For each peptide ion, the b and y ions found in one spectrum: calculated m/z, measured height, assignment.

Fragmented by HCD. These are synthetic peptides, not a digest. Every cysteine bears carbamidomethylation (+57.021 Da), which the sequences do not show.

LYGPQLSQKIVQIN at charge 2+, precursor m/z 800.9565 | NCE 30
BEGIN PEAKS
moz 133.06 | int 85 | id y1
moz 246.14 | int 100 | id y2
moz 277.15 | int 29 | id b2
moz 334.18 | int 19 | id b3
moz 374.20 | int 39 | id y3
moz 473.27 | int 13 | id y4
moz 508.28 | int 10 | id b9++
moz 559.29 | int 31 | id b5
moz 564.82 | int 16 | id b10++
moz 614.36 | int 13 | id b11++
moz 634.37 | int 37 | id y11++
moz 662.88 | int 11 | id y12++
moz 672.37 | int 40 | id b6
moz 678.39 | int 32 | id b12++
moz 714.45 | int 19 | id y6
moz 734.93 | int 11 | id b13++
moz 744.41 | int 6 | id y13++
moz 759.40 | int 8 | id b7
moz 842.51 | int 11 | id y7
moz 887.46 | int 15 | id b8
moz 929.54 | int 61 | id y8
moz 1042.63 | int 24 | id y9
moz 1128.64 | int 40 | id b10
moz 1227.71 | int 52 | id b11
moz 1267.74 | int 8 | id y11
moz 1324.76 | int 19 | id y12
moz 1355.77 | int 32 | id b12
END PEAKS

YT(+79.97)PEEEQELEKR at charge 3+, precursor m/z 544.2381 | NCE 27
BEGIN PEAKS
moz 152.11 | int 2 | id y2++
moz 175.12 | int 3 | id y1
moz 303.21 | int 6 | id y2
moz 345.08 | int 16 | id b2
moz 432.26 | int 4 | id y3
moz 466.25 | int 1 | id y7++
moz 530.77 | int 6 | id y8++
moz 545.34 | int 6 | id y4
moz 595.29 | int 6 | id y9++
moz 643.81 | int 100 | id y10++
moz 674.38 | int 5 | id y5
moz 734.32 | int 1 | id y11++
moz 931.48 | int 2 | id y7
moz 1060.53 | int 4 | id y8
moz 1189.57 | int 2 | id y9
END PEAKS

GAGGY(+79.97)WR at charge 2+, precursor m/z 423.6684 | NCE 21
BEGIN PEAKS
moz 129.07 | int 27 | id b2
moz 175.12 | int 2 | id y1
moz 186.09 | int 5 | id b3
moz 243.11 | int 1 | id b4
moz 331.13 | int 4 | id y4++
moz 359.64 | int 69 | id y5++
moz 361.20 | int 7 | id y2
moz 395.16 | int 17 | id y6++
moz 486.14 | int 2 | id b5
moz 604.23 | int 7 | id y3
moz 661.25 | int 15 | id y4
moz 718.27 | int 100 | id y5
END PEAKS

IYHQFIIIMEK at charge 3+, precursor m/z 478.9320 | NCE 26
BEGIN PEAKS
moz 147.11 | int 10 | id y1
moz 260.64 | int 6 | id y4++
moz 276.16 | int 16 | id y2
moz 277.15 | int 2 | id b2
moz 317.19 | int 9 | id y5++
moz 345.17 | int 11 | id b5++
moz 401.72 | int 7 | id b6++
moz 407.20 | int 45 | id y3
moz 414.21 | int 7 | id b3
moz 458.26 | int 2 | id b7++
moz 520.28 | int 82 | id y4
moz 542.27 | int 11 | id b4
moz 579.82 | int 11 | id y9++
moz 580.32 | int 6 | id b9++
moz 633.36 | int 100 | id y5
moz 661.35 | int 45 | id y10++
moz 689.34 | int 75 | id b5
moz 746.45 | int 10 | id y6
moz 802.42 | int 47 | id b6
moz 893.52 | int 3 | id y7
moz 915.51 | int 13 | id b7
moz 1021.58 | int 7 | id y8
END PEAKS

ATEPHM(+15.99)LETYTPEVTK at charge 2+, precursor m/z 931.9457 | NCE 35
BEGIN PEAKS
moz 147.11 | int 35 | id y1
moz 173.09 | int 9 | id b2
moz 248.16 | int 76 | id y2
moz 302.13 | int 3 | id b3
moz 347.23 | int 38 | id y3
moz 476.27 | int 8 | id y4
moz 536.25 | int 26 | id b5
moz 573.32 | int 100 | id y5
moz 674.37 | int 19 | id y6
moz 683.28 | int 13 | id b6
moz 732.86 | int 16 | id y12++
moz 781.38 | int 11 | id y13++
moz 796.37 | int 8 | id b7
moz 837.44 | int 9 | id y7
moz 925.41 | int 19 | id b8
moz 938.48 | int 16 | id y8
moz 1026.46 | int 8 | id b9
moz 1067.53 | int 12 | id y9
moz 1180.61 | int 22 | id y10
moz 1189.52 | int 6 | id b10
moz 1290.57 | int 12 | id b11
moz 1327.65 | int 8 | id y11
END PEAKS

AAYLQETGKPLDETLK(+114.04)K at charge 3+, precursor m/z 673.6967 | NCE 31
BEGIN PEAKS
moz 143.08 | int 16 | id b2
moz 147.11 | int 19 | id y1
moz 306.14 | int 85 | id b3
moz 389.25 | int 25 | id y2
moz 419.23 | int 12 | id b4
moz 502.33 | int 9 | id y3
moz 529.30 | int 26 | id y8++
moz 593.35 | int 7 | id y9++
moz 603.38 | int 11 | id y4
moz 621.86 | int 14 | id y10++
moz 672.38 | int 38 | id y11++
moz 676.33 | int 4 | id b6
moz 732.43 | int 17 | id y5
moz 736.90 | int 56 | id y12++
moz 800.93 | int 72 | id y13++
moz 847.45 | int 22 | id y6
moz 857.47 | int 62 | id y14++
moz 939.00 | int 36 | id y15++
moz 960.54 | int 8 | id y7
moz 1057.59 | int 100 | id y8
moz 1242.71 | int 7 | id y10
moz 1343.75 | int 4 | id y11
END PEAKS

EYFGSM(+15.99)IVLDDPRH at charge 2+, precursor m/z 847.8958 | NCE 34
BEGIN PEAKS
moz 156.08 | int 4 | id y1
moz 293.11 | int 8 | id b2
moz 409.23 | int 100 | id y3
moz 524.26 | int 5 | id y4
moz 639.28 | int 3 | id y5
moz 752.37 | int 9 | id y6
moz 851.44 | int 10 | id y7
moz 964.52 | int 4 | id y8
moz 1255.61 | int 2 | id y11
END PEAKS

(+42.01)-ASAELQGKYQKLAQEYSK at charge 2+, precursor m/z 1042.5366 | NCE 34
BEGIN PEAKS
moz 147.11 | int 8 | id y1
moz 201.09 | int 28 | id b2
moz 234.14 | int 16 | id y2
moz 272.12 | int 58 | id b3
moz 397.21 | int 26 | id y3
moz 401.17 | int 100 | id b4
moz 514.25 | int 22 | id b5
moz 526.25 | int 18 | id y4
moz 642.31 | int 1 | id b6
moz 654.31 | int 11 | id y5
moz 699.33 | int 5 | id b7
moz 721.89 | int 5 | id y12++
moz 725.35 | int 22 | id y6
moz 785.91 | int 2 | id y13++
moz 838.43 | int 13 | id y7
moz 842.46 | int 8 | id y14++
moz 844.44 | int 2 | id b15++
moz 966.53 | int 9 | id y8
moz 986.01 | int 3 | id y17++
moz 990.49 | int 9 | id b9
moz 1094.58 | int 6 | id y9
moz 1118.55 | int 5 | id b10
moz 1246.64 | int 4 | id b11
moz 1257.65 | int 13 | id y10
moz 1359.73 | int 4 | id b12
moz 1385.74 | int 4 | id y11
moz 1430.76 | int 3 | id b13
moz 1442.76 | int 17 | id y12
moz 1558.82 | int 4 | id b14
moz 1570.82 | int 5 | id y13
END PEAKS

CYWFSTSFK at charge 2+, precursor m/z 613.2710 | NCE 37
BEGIN PEAKS
moz 147.11 | int 43 | id y1
moz 294.18 | int 51 | id y2
moz 324.10 | int 53 | id b2
moz 381.21 | int 57 | id y3
moz 482.26 | int 39 | id y4
moz 510.18 | int 25 | id b3
moz 569.29 | int 91 | id y5
moz 716.36 | int 100 | id y6
moz 902.44 | int 78 | id y7
moz 1065.50 | int 7 | id y8
END PEAKS

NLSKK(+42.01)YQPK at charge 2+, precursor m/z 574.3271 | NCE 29
BEGIN PEAKS
moz 147.11 | int 7 | id y1
moz 228.13 | int 36 | id b2
moz 244.17 | int 68 | id y2
moz 315.17 | int 8 | id b3
moz 372.22 | int 6 | id y3
moz 417.25 | int 11 | id y6++
moz 443.26 | int 4 | id b4
moz 452.75 | int 2 | id b7++
moz 460.76 | int 63 | id y7++
moz 517.31 | int 29 | id y8++
moz 535.29 | int 19 | id y4
moz 613.37 | int 9 | id b5
moz 705.39 | int 38 | id y5
moz 776.43 | int 8 | id b6
moz 833.49 | int 26 | id y6
moz 904.49 | int 22 | id b7
moz 920.52 | int 100 | id y7
moz 1033.60 | int 2 | id y8
END PEAKS

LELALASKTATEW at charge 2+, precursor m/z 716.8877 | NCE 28
BEGIN PEAKS
moz 205.10 | int 66 | id y1
moz 243.13 | int 100 | id b2
moz 334.14 | int 11 | id y2
moz 356.22 | int 54 | id b3
moz 427.26 | int 60 | id b4
moz 435.19 | int 5 | id y3
moz 503.76 | int 3 | id y9++
moz 506.22 | int 2 | id y4
moz 539.28 | int 1 | id y10++
moz 540.34 | int 17 | id b5
moz 550.32 | int 2 | id b11++
moz 595.82 | int 3 | id y11++
moz 607.27 | int 4 | id y5
moz 611.38 | int 12 | id b6
moz 735.37 | int 16 | id y6
moz 822.40 | int 48 | id y7
moz 826.50 | int 2 | id b8
moz 893.44 | int 73 | id y8
moz 927.55 | int 6 | id b9
moz 998.59 | int 6 | id b10
moz 1006.52 | int 47 | id y9
moz 1077.56 | int 34 | id y10
moz 1099.64 | int 10 | id b11
moz 1190.64 | int 16 | id y11
moz 1228.68 | int 13 | id b12
moz 1319.68 | int 1 | id y12
END PEAKS

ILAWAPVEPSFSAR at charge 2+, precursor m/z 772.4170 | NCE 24
BEGIN PEAKS
moz 227.18 | int 16 | id b2
moz 298.21 | int 21 | id b3
moz 484.29 | int 13 | id b4
moz 495.26 | int 30 | id y9++
moz 530.77 | int 11 | id y10++
moz 555.33 | int 27 | id b5
moz 623.81 | int 3 | id y11++
moz 659.33 | int 2 | id y12++
moz 664.34 | int 13 | id y6
moz 793.38 | int 4 | id y7
moz 880.49 | int 1 | id b8
moz 892.45 | int 2 | id y8
moz 989.51 | int 100 | id y9
moz 1060.54 | int 26 | id y10
moz 1246.62 | int 6 | id y11
moz 1317.66 | int 5 | id y12
END PEAKS